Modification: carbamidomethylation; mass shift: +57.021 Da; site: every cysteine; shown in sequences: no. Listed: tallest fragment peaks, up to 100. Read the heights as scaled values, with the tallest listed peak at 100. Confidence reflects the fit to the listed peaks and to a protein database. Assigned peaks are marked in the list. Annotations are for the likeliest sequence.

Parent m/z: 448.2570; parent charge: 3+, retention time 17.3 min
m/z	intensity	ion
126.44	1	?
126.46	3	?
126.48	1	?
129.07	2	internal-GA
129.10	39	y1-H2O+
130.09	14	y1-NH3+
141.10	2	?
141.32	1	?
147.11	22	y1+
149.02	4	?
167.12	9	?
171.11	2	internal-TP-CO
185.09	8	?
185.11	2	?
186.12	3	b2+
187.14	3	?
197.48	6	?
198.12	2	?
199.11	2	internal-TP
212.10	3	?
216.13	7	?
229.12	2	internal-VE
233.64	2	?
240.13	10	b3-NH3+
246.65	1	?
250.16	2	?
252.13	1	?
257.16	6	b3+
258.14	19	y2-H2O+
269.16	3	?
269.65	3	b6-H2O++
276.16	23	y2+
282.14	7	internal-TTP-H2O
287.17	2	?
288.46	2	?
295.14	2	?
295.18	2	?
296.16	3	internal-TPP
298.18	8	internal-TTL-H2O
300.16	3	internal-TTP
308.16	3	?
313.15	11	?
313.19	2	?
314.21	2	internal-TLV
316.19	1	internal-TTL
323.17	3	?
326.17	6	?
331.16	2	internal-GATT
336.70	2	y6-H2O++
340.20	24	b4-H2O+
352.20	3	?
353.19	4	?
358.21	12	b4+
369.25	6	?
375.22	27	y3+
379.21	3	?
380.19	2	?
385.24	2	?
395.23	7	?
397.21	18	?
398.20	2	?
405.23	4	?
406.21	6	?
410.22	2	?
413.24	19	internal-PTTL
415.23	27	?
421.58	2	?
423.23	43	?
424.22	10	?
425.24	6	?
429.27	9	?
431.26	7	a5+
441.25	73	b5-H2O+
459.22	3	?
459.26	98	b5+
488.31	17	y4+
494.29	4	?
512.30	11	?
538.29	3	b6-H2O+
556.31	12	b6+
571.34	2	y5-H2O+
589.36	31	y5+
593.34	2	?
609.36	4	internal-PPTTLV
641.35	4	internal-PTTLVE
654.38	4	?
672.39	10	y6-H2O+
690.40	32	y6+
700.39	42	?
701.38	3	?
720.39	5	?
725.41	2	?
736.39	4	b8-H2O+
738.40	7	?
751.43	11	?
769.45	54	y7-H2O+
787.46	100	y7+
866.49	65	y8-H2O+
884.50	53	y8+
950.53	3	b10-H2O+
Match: KGATTPPTTLVEK (very high, 99%)
Mods: none | Molecular formula: C59H103N15O20 | Theoretical neutral mass: 1341.7504 Da | Matched intensity: 71% | Backbone bonds with an ion: 11 of 12 | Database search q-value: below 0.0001 | Protein match: non-specific serine/threonine protein kinase (SMACR_05353, A0A8S8ZZ01) | Residues: 199-211 | Neutral mass: 1341.749 Da | Order not shown by the fragments: K1-G2

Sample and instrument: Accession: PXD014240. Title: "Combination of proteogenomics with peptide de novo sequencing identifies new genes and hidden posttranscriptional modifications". The sample comes from Sordaria macrospora. Sample conditions: strain: R19027 (wild type); genotype: wild type; genome: PRJNA391581; material: mycelium; time: 7 days; medium: BMM liquid medium; method: trypsin digestion, pH 8. Digestion was done with trypsin.